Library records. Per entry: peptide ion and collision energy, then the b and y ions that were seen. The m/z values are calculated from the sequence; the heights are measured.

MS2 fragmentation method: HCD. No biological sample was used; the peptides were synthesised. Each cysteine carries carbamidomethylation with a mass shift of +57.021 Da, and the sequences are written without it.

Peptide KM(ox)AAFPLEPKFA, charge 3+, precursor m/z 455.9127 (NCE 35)
231.639	5	y4^2
237.123	8	y2
276.138	2	b2
331.670	5	b6^2
347.175	4	b3
365.218	14	y3
401.229	9	y7^2
418.212	18	b4
462.271	47	y4
565.280	100	b5
591.314	7	y5
704.398	4	y6
775.417	6	b7
801.451	3	y7

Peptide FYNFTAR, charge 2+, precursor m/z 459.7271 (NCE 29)
175.119	7	y1
246.156	2	y2
311.139	8	b2
347.204	9	y3
425.182	3	b3
494.272	18	y4
608.315	100	y5
771.378	27	y6

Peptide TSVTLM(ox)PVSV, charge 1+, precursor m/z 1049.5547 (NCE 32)
189.087	6	b2
205.118	14	y2
288.155	12	b3
304.187	5	y3
389.203	21	b4
401.239	100	y4
502.287	23	b5
548.275	56	y5
649.323	22	b6
746.375	4	b7
845.444	4	b8

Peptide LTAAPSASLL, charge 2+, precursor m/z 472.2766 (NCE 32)
132.102	100	y1
215.139	20	b2
245.186	31	y2
286.176	8	b3
357.213	19	b4
454.266	6	b5
541.298	6	b6
587.340	11	y6
612.335	8	b7
699.367	15	b8
812.451	7	b9

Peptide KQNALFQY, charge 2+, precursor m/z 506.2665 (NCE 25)
182.081	57	y1
257.161	3	b2
278.166	7	b5^2
310.140	24	y2
351.700	15	b6^2
371.204	3	b3
415.730	5	b7^2
442.241	16	b4
457.208	10	y3
555.325	100	b5
570.292	2	y4
702.393	75	b6
830.452	56	b7

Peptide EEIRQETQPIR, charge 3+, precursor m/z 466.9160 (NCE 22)
175.119	5	y1
193.132	16	y3^2
257.161	2	y4^2
259.092	4	b2
288.203	2	y2
307.685	4	y5^2
385.256	100	y3
443.717	2	b7^2
507.746	1	b8^2
513.314	17	y4
514.286	13	y8^2
570.828	14	y9^2
614.362	9	y5
635.349	2	y10^2

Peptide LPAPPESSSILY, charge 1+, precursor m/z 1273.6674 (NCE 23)
379.234	1	b4
605.329	9	b6
692.361	9	b7
779.393	7	b8
866.425	11	b9
895.441	3	y8
979.509	70	b10
992.494	100	y9
1063.531	18	y10
1092.594	69	b11
1160.583	7	y11

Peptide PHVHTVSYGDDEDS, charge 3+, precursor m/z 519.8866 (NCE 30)
106.050	72	y1
221.077	50	y2
235.119	23	b2
286.651	12	b5^2
334.187	9	b3
336.185	16	b6^2
379.701	10	b7^2
461.233	17	b8^2
471.246	13	b4
489.743	28	b9^2
547.257	44	b10^2
572.294	12	b5
604.770	100	b11^2
669.291	34	b12^2
671.362	23	b6
726.805	19	b13^2
758.394	16	b7
978.479	9	b9

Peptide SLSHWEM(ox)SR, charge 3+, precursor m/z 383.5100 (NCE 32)
175.119	25	y1
201.123	20	b2
262.151	16	y2
409.186	16	y3
431.187	45	y6^2
474.703	30	y7^2
531.245	2	y8^2
538.229	41	y4
724.308	100	y5
861.367	2	y6

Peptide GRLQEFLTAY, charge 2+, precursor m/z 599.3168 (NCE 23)
182.081	90	y1
214.130	1	b2
253.118	92	y2
354.166	38	y3
366.195	5	b6^2
422.737	17	b7^2
455.272	10	b4
467.250	9	y4
473.261	58	b8^2
508.780	49	b9^2
584.315	14	b5
614.318	4	y5
731.383	24	b6
743.361	1	y6
844.468	90	b7
945.515	100	b8
1016.552	83	b9

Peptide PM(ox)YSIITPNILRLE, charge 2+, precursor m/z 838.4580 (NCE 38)
245.095	100	b2
408.159	23	b3
417.246	7	y3
495.191	20	b4
530.330	7	y4
608.275	3	b5
643.414	3	y5
721.359	2	b6
757.457	4	y6
854.509	56	y7
955.557	46	y8
1068.641	62	y9
1181.725	24	y10
1268.757	32	y11
1431.821	36	y12